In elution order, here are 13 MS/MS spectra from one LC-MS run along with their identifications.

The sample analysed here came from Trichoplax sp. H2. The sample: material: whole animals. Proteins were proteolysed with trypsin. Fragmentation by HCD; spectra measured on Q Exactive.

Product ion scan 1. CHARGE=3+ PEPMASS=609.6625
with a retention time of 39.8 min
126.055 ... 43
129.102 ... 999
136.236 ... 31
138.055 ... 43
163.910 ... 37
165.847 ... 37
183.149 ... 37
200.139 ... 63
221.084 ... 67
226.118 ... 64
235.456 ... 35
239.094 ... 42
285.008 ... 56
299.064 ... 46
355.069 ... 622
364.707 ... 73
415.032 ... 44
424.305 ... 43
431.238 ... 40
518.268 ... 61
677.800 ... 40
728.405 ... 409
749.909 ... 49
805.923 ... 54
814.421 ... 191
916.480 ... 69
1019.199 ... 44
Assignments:
mz,ion
431.238,y3
518.268,y4
728.405,y6
364.707,y6^2
916.480,y8
749.909,y13^2
814.421,y14^2
200.139,b2
805.923,y14-17^2
Call: AKETKPQQSTPLSQQR - 90%
Monoisotopic mass: 1825.9646 Da
Backbone bonds with an ion: 6 of 15
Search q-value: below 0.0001
From protein: Calponin-homology (CH) domain-containing protein (TRIADDRAFT_58054, B3S2K1)
Measured neutral mass: 1825.966 Da

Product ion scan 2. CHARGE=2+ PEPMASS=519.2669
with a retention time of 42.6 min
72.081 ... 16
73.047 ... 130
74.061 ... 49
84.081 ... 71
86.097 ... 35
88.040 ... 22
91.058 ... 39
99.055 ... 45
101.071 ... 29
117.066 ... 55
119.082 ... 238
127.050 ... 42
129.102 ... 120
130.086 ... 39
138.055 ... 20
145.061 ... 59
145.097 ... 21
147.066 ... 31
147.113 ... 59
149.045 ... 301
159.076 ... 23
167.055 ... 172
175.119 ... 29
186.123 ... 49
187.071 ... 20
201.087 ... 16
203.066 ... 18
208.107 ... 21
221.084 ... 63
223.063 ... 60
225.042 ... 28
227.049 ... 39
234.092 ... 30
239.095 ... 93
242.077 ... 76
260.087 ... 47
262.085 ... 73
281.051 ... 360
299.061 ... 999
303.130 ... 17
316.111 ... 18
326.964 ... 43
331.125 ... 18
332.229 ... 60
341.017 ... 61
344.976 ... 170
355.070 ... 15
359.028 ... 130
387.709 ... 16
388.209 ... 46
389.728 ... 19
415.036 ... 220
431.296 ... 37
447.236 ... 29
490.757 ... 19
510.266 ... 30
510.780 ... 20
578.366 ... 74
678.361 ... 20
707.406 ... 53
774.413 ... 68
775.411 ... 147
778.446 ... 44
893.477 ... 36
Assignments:
mz,ion
147.113,y1
332.229,y3
431.296,y4
578.366,y5
707.406,y6
778.446,y7
389.728,y7^2
893.477,y8
447.236,y8^2
490.757,y9^2
145.061,b2
260.087,b3
331.125,b4
129.102,y1-18
130.086,y1-17
127.050,b2-18
242.077,b3-18
117.066,a2
303.130,a4
510.266,p-18^2
72.081,Imm-V
84.081,Imm-K-17
88.040,Imm-D
Call: GSDAEFVGKK - 99%
Monoisotopic mass: 1036.5189 Da
Backbone bonds with an ion: 8 of 9
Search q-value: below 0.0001
From protein: Elongation factor Tu (TRIADDRAFT_63365, B3S4D9)
Measured neutral mass: 1036.519 Da

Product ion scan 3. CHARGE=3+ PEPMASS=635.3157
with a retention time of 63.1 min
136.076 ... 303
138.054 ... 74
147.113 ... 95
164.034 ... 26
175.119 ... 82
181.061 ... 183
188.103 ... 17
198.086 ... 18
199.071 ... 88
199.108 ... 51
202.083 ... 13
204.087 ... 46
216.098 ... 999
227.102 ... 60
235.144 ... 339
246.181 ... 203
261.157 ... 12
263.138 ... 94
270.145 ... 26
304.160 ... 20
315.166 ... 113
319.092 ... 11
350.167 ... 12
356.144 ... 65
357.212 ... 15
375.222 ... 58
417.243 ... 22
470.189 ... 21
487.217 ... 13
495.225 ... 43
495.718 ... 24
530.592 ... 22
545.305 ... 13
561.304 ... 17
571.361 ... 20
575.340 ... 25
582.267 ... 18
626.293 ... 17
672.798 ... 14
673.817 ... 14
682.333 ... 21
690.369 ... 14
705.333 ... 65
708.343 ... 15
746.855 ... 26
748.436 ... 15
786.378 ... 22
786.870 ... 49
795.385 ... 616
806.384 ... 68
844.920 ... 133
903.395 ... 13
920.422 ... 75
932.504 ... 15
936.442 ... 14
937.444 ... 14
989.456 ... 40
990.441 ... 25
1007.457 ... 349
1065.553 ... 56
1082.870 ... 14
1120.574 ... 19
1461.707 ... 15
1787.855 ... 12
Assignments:
mz,ion
147.113,y1
246.181,y2
375.222,y3
575.340,y5
690.369,y6
932.504,y8
1120.574,y10
682.333,y12^2
746.855,y13^2
795.385,y14^2
530.592,y14^3
844.920,y15^2
216.098,b2
315.166,b3
357.212,y3-18
786.378,y14-18^2
786.870,y14-17^2
198.086,b2-18
199.071,b2-17
188.103,a2
199.108,PE-28 internal
202.083,NS internal
227.102,PE internal
356.144,PEE internal
470.189,PEEN internal
Call: SQVPEENSTNKDTVEVK - 99%
Monoisotopic mass: 1902.9171 Da
Backbone bonds with an ion: 11 of 16
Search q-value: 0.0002
From protein: Histone deacetylase domain-containing protein (TRIADDRAFT_64072, B3S2E2)
Measured neutral mass: 1902.925 Da
Apparently also in the isolation window: VYSNTC[+57.0215]QLER/2 at m/z 635.30, with y1 175.119, b2 263.138, y2 304.160, y3 417.243, y4 545.305, y5 705.333, y6 806.384, y7 920.422, y8 1007.457

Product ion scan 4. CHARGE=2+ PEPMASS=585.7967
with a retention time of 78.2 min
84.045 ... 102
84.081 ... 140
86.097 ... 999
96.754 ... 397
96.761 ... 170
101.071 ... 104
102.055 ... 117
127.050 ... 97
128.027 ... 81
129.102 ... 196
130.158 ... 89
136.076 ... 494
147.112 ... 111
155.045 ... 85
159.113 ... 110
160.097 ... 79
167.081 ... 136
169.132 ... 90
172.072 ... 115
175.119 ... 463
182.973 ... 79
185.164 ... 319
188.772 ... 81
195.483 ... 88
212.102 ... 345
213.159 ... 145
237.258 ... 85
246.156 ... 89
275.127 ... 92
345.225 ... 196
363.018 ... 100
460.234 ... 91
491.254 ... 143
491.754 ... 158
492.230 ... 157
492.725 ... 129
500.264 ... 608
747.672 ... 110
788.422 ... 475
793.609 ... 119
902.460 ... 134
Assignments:
mz,ion
175.119,y1
345.225,y3
788.422,y7
902.460,y8
500.264,y9^2
172.072,b2
491.254,y9-18^2
491.754,y9-17^2
155.045,b2-17
212.102,NP internal
84.045,Imm-E-18
86.097,Imm-L/I
102.055,Imm-E
Call: GNPNSNELGIR - 99%
Monoisotopic mass: 1169.5789 Da
Backbone bonds with an ion: 5 of 10
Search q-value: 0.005
From protein: Ethanolamine-phosphate phospho-lyase (TRIADDRAFT_33925, B3SDH4)
Measured neutral mass: 1169.579 Da

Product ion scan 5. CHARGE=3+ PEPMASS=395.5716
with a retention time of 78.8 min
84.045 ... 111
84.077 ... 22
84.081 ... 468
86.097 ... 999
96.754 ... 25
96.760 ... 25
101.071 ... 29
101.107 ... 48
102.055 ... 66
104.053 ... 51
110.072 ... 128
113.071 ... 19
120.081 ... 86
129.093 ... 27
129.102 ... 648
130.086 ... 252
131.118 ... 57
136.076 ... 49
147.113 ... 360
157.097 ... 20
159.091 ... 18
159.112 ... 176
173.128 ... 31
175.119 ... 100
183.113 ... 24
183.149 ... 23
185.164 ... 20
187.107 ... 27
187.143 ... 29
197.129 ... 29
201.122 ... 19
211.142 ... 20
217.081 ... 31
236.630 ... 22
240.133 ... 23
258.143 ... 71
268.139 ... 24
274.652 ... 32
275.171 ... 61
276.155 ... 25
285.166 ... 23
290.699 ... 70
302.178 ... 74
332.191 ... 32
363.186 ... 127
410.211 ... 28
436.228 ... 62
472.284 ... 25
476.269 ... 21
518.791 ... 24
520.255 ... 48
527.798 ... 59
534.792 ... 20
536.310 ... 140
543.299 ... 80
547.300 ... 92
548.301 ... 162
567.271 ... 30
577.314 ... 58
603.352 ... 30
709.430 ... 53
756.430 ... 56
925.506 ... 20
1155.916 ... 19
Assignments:
mz,ion
147.113,y1
276.155,y2
363.186,y3
476.269,y4
577.314,y5
472.284,y8^2
536.310,y9^2
709.430,b6
129.102,y1-18
130.086,y1-17
258.143,y2-18
527.798,y9-17^2
84.045,Imm-E-18
84.081,Imm-K-17
86.097,Imm-L/I
101.071,Imm-Q
101.107,Imm-K
102.055,Imm-E
Call: LQRPLTLSEK - 99%
Monoisotopic mass: 1183.6925 Da
Backbone bonds with an ion: 7 of 9
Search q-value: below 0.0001
From protein: Aconitate hydratase, mitochondrial (TRIADDRAFT_35443, B3RMW1)
Measured neutral mass: 1183.693 Da

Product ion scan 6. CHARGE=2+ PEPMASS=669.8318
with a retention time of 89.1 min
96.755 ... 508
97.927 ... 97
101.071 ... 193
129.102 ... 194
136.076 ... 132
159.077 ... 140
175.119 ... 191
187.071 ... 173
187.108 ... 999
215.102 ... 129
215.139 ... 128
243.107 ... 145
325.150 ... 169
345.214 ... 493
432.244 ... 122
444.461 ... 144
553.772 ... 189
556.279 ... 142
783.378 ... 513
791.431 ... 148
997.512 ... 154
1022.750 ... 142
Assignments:
mz,ion
345.214,y3
432.244,y4
783.378,y7
215.102,b2
556.279,b5
129.102,y1-18
553.772,y10-18^2
325.150,b3-18
187.108,a2
243.107,QN internal
101.071,Imm-Q
136.076,Imm-Y
Call: DVQNVYTSSPTK - 90%
Monoisotopic mass: 1337.6463 Da
Backbone bonds with an ion: 4 of 11
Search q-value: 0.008
From protein: Plus3 domain-containing protein (TRIADDRAFT_61226, B3SAD9)
Measured neutral mass: 1337.649 Da

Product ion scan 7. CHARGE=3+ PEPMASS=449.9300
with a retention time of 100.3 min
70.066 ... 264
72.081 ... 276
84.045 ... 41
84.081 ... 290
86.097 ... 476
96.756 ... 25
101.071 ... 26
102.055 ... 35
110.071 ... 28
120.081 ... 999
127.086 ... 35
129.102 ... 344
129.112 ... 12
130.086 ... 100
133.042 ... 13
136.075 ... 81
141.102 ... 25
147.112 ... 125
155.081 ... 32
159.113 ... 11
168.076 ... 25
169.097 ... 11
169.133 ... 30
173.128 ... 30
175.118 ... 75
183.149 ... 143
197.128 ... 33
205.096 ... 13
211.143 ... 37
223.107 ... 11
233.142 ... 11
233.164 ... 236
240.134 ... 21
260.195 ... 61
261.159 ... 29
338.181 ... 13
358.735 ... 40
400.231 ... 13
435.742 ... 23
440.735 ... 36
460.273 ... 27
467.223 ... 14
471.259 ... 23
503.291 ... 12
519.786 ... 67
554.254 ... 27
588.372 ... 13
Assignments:
mz,ion
175.118,y1
400.231,y3
435.742,y7^2
471.259,y8^2
519.786,y9^2
197.128,b2
169.133,a2
70.066,Imm-P
72.081,Imm-V
84.045,Imm-Q-17
84.081,Imm-K-17
86.097,Imm-L/I
101.071,Imm-Q
129.112,Imm-R
Call: VPIPANKLDQPR - 98%
Monoisotopic mass: 1346.7670 Da
Backbone bonds with an ion: 6 of 11
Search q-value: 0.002
From protein: BHLH domain-containing protein (TRIADDRAFT_62099, B3SCU3)
Measured neutral mass: 1346.768 Da

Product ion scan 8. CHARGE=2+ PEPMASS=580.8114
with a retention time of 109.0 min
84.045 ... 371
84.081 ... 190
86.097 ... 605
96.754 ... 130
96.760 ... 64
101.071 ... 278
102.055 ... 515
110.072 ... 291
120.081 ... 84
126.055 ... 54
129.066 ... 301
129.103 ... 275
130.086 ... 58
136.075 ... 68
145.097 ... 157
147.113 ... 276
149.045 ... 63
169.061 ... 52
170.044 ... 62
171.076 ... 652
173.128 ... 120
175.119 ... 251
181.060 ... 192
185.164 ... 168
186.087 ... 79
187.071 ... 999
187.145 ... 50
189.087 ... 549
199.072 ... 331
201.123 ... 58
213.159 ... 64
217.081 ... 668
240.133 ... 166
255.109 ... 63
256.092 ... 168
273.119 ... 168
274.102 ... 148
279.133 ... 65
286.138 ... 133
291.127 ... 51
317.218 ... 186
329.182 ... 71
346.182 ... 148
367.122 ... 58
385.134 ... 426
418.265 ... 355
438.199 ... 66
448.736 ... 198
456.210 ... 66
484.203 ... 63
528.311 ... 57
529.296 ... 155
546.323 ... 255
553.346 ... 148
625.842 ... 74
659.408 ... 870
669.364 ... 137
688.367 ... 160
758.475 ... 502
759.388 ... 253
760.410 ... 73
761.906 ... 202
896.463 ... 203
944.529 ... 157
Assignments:
mz,ion
147.113,y1
317.218,y3
418.265,y4
546.323,y5
659.408,y6
758.475,y7
217.081,b2
274.102,b3
129.103,y1-18
130.086,y1-17
528.311,y5-18
529.296,y5-17
199.072,b2-18
256.092,b3-18
385.134,b4-18
484.203,b5-18
102.055,a1
189.087,a2
169.061,GE-18 internal
185.164,VL-28 internal
187.071,GE internal
213.159,VL internal
286.138,GEV internal
84.045,Imm-E-18
84.081,Imm-K-17
86.097,Imm-L/I
101.071,Imm-Q
Call: ESGEVLQTGLK - 99%
Monoisotopic mass: 1159.6085 Da
Backbone bonds with an ion: 8 of 10
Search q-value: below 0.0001
From protein: (S)-3-amino-2-methylpropionate transaminase (TRIADDRAFT_60215, B3S7M1)
Measured neutral mass: 1159.608 Da

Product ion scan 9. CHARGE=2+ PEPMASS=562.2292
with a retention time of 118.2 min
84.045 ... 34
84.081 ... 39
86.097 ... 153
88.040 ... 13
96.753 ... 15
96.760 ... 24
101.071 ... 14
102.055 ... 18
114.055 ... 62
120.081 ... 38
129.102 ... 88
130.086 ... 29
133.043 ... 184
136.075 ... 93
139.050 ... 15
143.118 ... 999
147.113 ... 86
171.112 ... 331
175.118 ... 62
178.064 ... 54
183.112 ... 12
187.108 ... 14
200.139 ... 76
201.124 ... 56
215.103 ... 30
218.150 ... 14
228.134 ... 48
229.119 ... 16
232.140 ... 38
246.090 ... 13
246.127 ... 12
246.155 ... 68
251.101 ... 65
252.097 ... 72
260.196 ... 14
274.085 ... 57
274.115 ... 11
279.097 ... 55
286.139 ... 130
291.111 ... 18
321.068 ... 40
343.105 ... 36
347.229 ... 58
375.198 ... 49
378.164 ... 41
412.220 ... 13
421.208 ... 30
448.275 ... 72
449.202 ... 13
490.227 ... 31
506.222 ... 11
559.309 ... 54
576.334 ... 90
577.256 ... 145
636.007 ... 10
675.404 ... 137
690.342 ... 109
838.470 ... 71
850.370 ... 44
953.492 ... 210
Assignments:
mz,ion
175.118,y1
246.155,y2
375.198,y3
490.227,y4
577.256,y5
690.342,y6
850.370,y7
114.055,b1
274.085,b2
246.090,a2
84.045,Imm-E-18
86.097,Imm-L/I
88.040,Imm-D
102.055,Imm-E
133.043,Imm-C(cam)
Call: [+42.0106]-AC[+57.0215]C[+57.0215]LSDEAR - 99%
Monoisotopic mass: 1122.4434 Da
Backbone bonds with an ion: 8 of 8
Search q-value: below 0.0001
From protein: Guanine nucleotide-binding protein subunit alpha (TRIADDRAFT_64258, B3S7R3)
Measured neutral mass: 1122.444 Da

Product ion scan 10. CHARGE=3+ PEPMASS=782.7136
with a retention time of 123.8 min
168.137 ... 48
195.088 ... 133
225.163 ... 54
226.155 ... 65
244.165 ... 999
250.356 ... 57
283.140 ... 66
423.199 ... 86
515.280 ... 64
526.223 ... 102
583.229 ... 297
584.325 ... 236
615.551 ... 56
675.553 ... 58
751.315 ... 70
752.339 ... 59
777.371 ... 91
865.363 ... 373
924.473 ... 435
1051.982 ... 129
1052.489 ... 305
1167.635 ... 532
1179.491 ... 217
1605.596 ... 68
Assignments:
mz,ion
244.165,y2
1167.635,y11
584.325,y11^2
195.088,b2
423.199,b4
583.229,b5
751.315,b7
865.363,b8
526.223,b9^2
1179.491,b10
1051.982,b19^2
226.155,y2-18
283.140,PAN internal
1052.489,b19^2 M+1
Call: HGEVC[+57.0215]PANWQPGSQTIKPDPK - 90%
Monoisotopic mass: 2345.1223 Da
Backbone bonds with an ion: 8 of 20
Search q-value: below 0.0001
From protein: thioredoxin-dependent peroxiredoxin (TRIADDRAFT_37495, B3RUE8)
Measured neutral mass: 2345.119 Da

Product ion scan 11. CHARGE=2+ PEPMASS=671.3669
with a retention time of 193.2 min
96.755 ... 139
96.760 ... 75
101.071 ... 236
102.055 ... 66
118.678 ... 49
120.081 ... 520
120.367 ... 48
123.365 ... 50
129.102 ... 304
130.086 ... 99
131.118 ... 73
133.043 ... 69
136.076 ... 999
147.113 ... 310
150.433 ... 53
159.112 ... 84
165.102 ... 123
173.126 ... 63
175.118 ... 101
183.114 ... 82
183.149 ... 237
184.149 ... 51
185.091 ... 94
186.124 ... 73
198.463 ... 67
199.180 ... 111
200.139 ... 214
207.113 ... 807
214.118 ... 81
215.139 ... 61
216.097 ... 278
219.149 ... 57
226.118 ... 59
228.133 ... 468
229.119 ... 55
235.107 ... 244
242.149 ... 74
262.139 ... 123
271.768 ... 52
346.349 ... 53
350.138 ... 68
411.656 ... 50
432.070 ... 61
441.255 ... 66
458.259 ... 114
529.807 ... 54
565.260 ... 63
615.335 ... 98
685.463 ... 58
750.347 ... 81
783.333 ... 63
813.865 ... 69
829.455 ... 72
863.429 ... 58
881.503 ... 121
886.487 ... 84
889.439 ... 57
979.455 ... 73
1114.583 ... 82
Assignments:
mz,ion
147.113,y1
615.335,y5
829.455,y7
886.487,y8
228.133,b2
129.102,y1-18
130.086,y1-17
200.139,a2
102.055,Imm-E
Call: LNVEGTLPEEIK - 90%
Monoisotopic mass: 1340.7187 Da
Backbone bonds with an ion: 5 of 11
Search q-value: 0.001
From protein: Lipoxygenase domain-containing protein (TRIADDRAFT_63720, B3RR87)
Measured neutral mass: 1340.719 Da

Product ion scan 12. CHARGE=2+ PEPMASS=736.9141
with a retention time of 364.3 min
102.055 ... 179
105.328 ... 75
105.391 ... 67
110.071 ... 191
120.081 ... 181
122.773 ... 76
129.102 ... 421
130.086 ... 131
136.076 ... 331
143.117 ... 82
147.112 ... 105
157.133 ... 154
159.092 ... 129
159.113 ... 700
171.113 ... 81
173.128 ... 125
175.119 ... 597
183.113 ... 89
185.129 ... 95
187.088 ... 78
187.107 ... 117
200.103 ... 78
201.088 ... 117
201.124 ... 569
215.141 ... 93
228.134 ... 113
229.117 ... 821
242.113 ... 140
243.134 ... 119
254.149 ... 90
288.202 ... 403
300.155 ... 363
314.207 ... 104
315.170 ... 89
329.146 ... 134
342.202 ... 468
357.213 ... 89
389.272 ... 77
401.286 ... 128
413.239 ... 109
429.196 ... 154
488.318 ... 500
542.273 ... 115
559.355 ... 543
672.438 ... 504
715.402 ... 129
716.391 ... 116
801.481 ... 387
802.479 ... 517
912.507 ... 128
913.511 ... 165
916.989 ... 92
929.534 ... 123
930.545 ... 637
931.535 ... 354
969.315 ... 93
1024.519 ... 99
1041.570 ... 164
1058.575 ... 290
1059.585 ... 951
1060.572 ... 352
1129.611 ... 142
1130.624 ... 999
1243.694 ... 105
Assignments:
mz,ion
147.112,y1
931.535,y8
1060.572,y9
185.129,b2
300.155,b3
413.239,b4
542.273,b5
129.102,y1-18
130.086,y1-17
157.133,a2
102.055,Imm-E
Call: LADIENIITTELK - 90%
Monoisotopic mass: 1471.8134 Da
Backbone bonds with an ion: 5 of 12
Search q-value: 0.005
From protein: Uncharacterized protein (TRIADDRAFT_60012, B3S725)
Measured neutral mass: 1471.814 Da
Apparently also in the isolation window: LDIAEQELASLIR/2 at m/z 735.91, with y1 175.119, b2 229.117, y2 288.202, b3 342.202, y3 401.286, y4 488.318, y5 559.355, y6 672.438, y7 801.481, y8 929.534, y9 1058.575, y10 1129.611

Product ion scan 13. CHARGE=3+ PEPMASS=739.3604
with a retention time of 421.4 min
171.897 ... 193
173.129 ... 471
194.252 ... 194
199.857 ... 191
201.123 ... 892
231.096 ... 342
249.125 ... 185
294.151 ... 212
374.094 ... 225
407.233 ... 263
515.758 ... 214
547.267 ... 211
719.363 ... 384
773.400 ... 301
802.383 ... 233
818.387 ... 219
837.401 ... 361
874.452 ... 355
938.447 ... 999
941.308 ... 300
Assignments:
mz,ion
294.151,y2
407.233,y3
837.401,y7
938.447,y8
201.123,b2
719.363,b6
773.400,y7-64
874.452,y8-64
173.129,a2
231.096,TE internal
249.125,TF internal
Call: VTFEELVTEMVTSDVELM[+15.9949]K - 90%
Monoisotopic mass: 2215.0640 Da
Backbone bonds with an ion: 6 of 18
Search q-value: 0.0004
From protein: GDP-mannose 4,6 dehydratase (TRIADDRAFT_50808, B3S7D6)
Measured neutral mass: 2215.059 Da